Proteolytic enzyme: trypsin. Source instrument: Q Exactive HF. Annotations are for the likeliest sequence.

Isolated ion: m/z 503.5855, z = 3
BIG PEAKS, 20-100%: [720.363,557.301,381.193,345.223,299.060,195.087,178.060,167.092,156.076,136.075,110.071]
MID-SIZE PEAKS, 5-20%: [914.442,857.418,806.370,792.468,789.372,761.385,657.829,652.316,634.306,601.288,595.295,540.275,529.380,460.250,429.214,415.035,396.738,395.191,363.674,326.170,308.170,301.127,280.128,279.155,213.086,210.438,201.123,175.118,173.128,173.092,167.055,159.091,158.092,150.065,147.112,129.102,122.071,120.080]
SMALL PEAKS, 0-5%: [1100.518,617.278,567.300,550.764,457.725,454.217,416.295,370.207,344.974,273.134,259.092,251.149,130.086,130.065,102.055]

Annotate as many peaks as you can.
175.118 is y1 | 345.223 is y3 | 460.250 is y4 | 557.301 is y5 | 279.155 is y5^2+ | 720.363 is y6 | 857.418 is y7 | 429.214 is y7^2+ | 914.442 is y8 | 457.725 is y8^2+ | 1100.518 is y9 | 550.764 is y9^2+ | 601.288 is y10^2+ | 657.829 is y11^2+ | 195.087 is b2 | 308.170 is b3 | 595.295 is b5 | 652.316 is b6 | 789.372 is b7 | 395.191 is b7^2+ | 158.092 is y1-NH3 | 540.275 is y5-NH3 | 634.306 is b6-H2O | 167.092 is a2 | 567.300 is a5 | 761.385 is a7 | 213.086 is PD internal | 251.149 is HL internal | 273.134 is HY-CO internal | 301.127 is HY internal | 326.170 is PDL internal | 110.071 is imm(H) | 136.075 is imm(Y) | 159.091 is imm(W)

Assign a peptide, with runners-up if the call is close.
GHLTWGHYPDLGR
Posterior probability: 99%
Next best: none

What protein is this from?
Uncharacterized protein LOC116290231 (LOC116290231, A0A6P8HK77, Actinia tenebrosa), residues 440 to 452.

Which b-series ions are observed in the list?
b2, b3, b5, b6 and b7.